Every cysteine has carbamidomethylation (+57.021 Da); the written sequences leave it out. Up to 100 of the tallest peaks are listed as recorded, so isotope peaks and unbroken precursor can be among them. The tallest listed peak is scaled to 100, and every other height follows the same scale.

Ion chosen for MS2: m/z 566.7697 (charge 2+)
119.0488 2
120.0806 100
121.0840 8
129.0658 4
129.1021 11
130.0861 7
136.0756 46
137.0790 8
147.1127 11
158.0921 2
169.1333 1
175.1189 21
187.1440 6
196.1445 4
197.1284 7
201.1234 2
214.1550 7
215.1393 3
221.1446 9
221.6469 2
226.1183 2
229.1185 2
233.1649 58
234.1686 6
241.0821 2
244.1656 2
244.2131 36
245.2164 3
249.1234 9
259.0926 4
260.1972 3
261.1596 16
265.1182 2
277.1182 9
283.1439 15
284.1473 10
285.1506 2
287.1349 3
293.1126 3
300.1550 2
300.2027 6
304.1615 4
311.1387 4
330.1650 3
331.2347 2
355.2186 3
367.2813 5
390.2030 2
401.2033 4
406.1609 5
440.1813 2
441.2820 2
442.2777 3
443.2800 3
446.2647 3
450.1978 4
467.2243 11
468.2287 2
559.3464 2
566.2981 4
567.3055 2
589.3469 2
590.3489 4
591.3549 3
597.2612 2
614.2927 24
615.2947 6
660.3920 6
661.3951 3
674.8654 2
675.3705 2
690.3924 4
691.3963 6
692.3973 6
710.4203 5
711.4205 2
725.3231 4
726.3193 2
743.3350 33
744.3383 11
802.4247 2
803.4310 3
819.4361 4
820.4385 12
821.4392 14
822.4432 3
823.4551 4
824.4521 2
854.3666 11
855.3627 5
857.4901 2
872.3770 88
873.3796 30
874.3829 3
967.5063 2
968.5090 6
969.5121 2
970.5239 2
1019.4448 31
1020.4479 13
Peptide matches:
#1 LFEEFYER | 0.99
Modified residues: none; Chemical formula: C54H73N11O16; Explained intensity: 66%; Bonds covered: 7 of 7; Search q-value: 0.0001; Protein match: 4-alpha-glucanotransferase (EHI_084680, C4M1J9); Residues: 648-655; Organism: Entamoeba histolytica; Observed mass: 1131.525 Da
Assigned peaks: 175.1189 [y1], 304.1615 [y2], 467.2243 [y3], 614.2927 [y4], 743.3350 [y5], 872.3770 [y6], 1019.4448 [y7], 261.1596 [b2], 390.2030 [b3], 158.0921 [y1-NH3], 287.1349 [y2-NH3], 450.1978 [y3-NH3], 597.2612 [y4-NH3], 725.3231 [y5-H2O], 854.3666 [y6-H2O], 233.1649 [a2], 241.0821 [internal EE-H2O], 249.1234 [internal FE-CO], 259.0926 [internal EE], 265.1182 [internal YE-CO], 277.1182 [internal FE], 293.1126 [internal YE], 406.1609 [internal FEE], 120.0806 [imm. F], 136.0756 [imm. Y], 121.0840 [imm. F isotope], 137.0790 [imm. Y isotope], 234.1686 [a2 isotope], 468.2287 [y3 isotope], 615.2947 [y4 isotope], 744.3383 [y5 isotope], 855.3627 [y6-H2O isotope], 873.3796 [y6 isotope], 874.3829 [y6 2nd isotope], 1020.4479 [y7 isotope]
Probable co-eluting peptide: YFETFGPIR/2 at m/z 565.29, with 311.1387 [b2], 440.1813 [b3], 442.2777 [y4], 589.3469 [y5], 690.3924 [y6], 819.4361 [y7]

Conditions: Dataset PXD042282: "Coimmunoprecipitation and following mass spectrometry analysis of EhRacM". Source species: Entamoeba histolytica HM-1:IMSS. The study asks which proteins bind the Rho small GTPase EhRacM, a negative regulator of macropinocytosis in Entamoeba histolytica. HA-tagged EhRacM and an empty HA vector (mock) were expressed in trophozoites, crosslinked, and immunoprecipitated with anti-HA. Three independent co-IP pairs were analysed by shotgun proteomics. The sample: strain: HM-1:IMSS; material: trophozoites; genotype: empty vector (pEhEx-HA mock); treatment: DSP crosslinking; medium: BIS medium; extract: anti-HA co-immunoprecipitation eluate. Protein digestion was performed with trypsin. Instrument used: Orbitrap Fusion Lumos.